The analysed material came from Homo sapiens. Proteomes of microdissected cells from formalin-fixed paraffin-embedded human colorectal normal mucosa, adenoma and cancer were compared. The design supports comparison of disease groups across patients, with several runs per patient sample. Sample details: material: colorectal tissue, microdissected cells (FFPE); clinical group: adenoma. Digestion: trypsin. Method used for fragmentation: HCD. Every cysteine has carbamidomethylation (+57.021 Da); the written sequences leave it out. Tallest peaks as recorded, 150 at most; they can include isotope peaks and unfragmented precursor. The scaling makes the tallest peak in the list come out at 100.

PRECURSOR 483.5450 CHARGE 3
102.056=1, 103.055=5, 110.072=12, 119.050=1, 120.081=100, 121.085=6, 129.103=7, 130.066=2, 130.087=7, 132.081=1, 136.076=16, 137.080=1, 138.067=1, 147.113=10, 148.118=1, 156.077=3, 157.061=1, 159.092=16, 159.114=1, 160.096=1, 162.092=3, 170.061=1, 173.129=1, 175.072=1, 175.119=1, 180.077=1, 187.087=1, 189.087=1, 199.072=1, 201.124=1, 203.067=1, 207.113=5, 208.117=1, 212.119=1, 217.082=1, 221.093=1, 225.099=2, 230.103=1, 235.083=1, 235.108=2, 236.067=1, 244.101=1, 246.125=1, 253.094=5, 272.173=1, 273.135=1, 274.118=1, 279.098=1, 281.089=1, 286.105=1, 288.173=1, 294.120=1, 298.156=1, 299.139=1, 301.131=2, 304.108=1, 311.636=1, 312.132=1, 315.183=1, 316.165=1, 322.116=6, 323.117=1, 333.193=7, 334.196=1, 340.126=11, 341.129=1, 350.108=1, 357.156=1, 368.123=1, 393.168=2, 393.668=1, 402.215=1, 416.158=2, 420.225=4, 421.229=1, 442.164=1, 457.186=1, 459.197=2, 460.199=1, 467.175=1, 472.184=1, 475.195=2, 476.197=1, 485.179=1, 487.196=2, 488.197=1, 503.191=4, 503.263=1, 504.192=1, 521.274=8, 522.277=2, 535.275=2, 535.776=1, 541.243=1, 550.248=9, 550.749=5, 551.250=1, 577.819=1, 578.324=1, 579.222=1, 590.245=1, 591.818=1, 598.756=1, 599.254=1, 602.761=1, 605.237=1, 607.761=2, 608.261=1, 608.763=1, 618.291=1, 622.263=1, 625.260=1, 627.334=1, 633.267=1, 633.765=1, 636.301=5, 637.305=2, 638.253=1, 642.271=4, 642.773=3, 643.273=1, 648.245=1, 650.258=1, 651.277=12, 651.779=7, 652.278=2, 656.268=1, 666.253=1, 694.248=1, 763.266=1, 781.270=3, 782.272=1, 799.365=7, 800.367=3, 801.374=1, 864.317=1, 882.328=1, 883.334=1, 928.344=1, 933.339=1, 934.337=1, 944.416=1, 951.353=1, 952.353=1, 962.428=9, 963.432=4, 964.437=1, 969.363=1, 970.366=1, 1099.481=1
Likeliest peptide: FSDHYYDTSWK (prob. 99%)
Mods: none; Calculated monoisotopic mass: 1447.6044 Da; Precursor mass error: +6.0 ppm; Explained intensity: 84%; Backbone bonds with an ion: 10 of 10; Organism: Homo sapiens; Order not fixed by the main ion series: none
Assignments: 147.113 y1 | 333.193 y2 | 420.225 y3 | 521.274 y4 | 636.301 y5 | 799.365 y6 | 962.428 y7 | 1099.481 y8 | 550.248 y8^2 | 607.761 y9^2 | 651.277 y10^2 | 235.108 b2 | 487.196 b4 | 244.101 b4^2 | 650.258 b5 | 928.344 b7 | 129.103 y1-H2O | 130.087 y1-NH3 | 315.183 y2-H2O | 316.165 y2-NH3 | 402.215 y3-H2O | 503.263 y4-H2O | 618.291 y5-H2O | 944.416 y7-H2O | 541.243 y8-H2O^2 | 598.756 y9-H2O^2 | 642.271 y10-H2O^2 | 207.113 a2 | 459.197 a4 | 622.263 a5 | 175.072 internal-SD-CO | 189.087 internal-TS | 199.072 internal-DT-H2O | 203.067 internal-SD | 217.082 internal-DT | 225.099 internal-DH-CO | 246.125 internal-SW-CO | 253.094 internal-DH | 273.135 internal-HY-CO | 274.118 internal-SW | 279.098 internal-YD | 301.131 internal-HY | 322.116 internal-SDH-H2O | 340.126 internal-SDH | 416.158 internal-DHY | 442.164 internal-YYD | 467.175 internal-YDTS | 503.191 internal-SDHY | 579.222 internal-DHYY | 110.072 imm(H) | 120.081 imm(F) | 136.076 imm(Y) | 159.092 imm(W) | 121.085 imm(F) iso1 | 137.080 imm(Y) iso1 | 148.118 y1 iso1 | 160.096 imm(W) iso1 | 208.117 a2 iso1 | 323.117 internal-SDH-H2O iso1 | 334.196 y2 iso1 | 341.129 internal-SDH iso1 | 421.229 y3 iso1 | 460.199 a4 iso1 | 488.197 b4 iso1 | 504.192 internal-SDHY iso1 | 522.277 y4 iso1 | 550.749 y8^2 iso1 | 551.250 y8^2 iso2 | 599.254 y9-H2O^2 iso1 | 608.261 y9^2 iso1 | 608.763 y9^2 iso2 | 637.305 y5 iso1 | 642.773 y10-H2O^2 iso1 | 643.273 y10-H2O^2 iso2 | 651.779 y10^2 iso1 | 652.278 y10^2 iso2 | 800.367 y6 iso1 | 801.374 y6 iso2 | 963.432 y7 iso1 | 964.437 y7 iso2